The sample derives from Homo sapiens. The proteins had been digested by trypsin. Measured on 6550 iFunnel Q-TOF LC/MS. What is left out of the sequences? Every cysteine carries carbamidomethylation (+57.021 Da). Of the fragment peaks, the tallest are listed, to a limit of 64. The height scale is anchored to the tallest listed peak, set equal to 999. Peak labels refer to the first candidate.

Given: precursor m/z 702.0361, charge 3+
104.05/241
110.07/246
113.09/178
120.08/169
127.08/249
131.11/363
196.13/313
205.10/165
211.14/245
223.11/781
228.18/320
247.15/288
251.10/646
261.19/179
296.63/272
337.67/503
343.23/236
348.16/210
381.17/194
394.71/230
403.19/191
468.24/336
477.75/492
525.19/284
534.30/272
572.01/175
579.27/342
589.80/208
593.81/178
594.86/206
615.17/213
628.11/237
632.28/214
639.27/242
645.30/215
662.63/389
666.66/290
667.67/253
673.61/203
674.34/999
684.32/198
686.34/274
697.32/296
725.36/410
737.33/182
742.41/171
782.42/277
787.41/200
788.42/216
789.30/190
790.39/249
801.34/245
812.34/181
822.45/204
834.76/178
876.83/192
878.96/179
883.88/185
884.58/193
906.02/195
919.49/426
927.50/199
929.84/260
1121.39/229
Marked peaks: no assignments
Peptide call: unassigned